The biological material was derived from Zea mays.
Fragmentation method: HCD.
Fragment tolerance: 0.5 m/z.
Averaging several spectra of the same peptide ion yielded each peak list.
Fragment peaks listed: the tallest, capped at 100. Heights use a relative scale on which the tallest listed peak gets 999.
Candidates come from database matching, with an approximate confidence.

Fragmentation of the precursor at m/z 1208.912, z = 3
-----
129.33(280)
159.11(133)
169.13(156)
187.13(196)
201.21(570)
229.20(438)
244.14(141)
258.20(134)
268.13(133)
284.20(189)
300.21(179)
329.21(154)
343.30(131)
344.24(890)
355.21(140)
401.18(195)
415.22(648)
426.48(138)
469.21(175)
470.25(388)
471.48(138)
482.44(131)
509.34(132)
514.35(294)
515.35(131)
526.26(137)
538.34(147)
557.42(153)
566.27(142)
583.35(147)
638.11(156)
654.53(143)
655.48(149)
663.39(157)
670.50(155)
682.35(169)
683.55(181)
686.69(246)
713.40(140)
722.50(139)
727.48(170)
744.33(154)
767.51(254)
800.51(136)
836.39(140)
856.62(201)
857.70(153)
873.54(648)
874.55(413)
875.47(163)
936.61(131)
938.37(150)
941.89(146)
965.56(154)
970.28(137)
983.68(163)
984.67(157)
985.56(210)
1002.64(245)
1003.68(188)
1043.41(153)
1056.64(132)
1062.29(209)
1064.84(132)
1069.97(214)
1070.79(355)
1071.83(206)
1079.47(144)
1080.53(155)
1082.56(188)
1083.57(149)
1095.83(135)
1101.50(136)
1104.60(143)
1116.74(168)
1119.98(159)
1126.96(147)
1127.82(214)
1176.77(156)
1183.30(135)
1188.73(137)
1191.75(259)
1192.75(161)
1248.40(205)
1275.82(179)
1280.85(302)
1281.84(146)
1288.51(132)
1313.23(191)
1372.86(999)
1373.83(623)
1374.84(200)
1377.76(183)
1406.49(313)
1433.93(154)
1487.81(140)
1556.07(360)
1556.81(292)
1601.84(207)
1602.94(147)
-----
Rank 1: DLDAVGENGEEIENPLTLLN(+0.98)DPSSVEPLGNC(+57.02)GKK (0.50); alternatively DLDAVGENGEEIEN(+0.98)PLTLLNDPSSVEPLGNC(+57.02)GKK (0.25); alternatively DLDAVGEN(+0.98)GEEIENPLTLLNDPSSVEPLGNC(+57.02)GKK (0.20)
Positional isomers that this scan does not fully resolve.
Fragment assignments for the leading candidate: 201.21: a2; 229.20: b2; 344.24: b3; 415.22: b4; 514.35: b5; 515.35: b5+i; 663.39: y6; 682.35: b7-H2O; 873.54: y8; 874.55: y8+i; 965.56: y18²⁺; 985.56: y9-NH3; 1002.64: y9; 1003.68: y9+i; 1070.79: y20²⁺; 1101.50: a11 or y10; 1127.82: y21²⁺; 1188.73: y11; 1275.82: y12; 1313.23: y24²⁺; 1372.86: y13; 1373.83: y13+i; 1377.76: y25²⁺; 1406.49: y26²⁺; 1487.81: y14; 1556.07: y29²⁺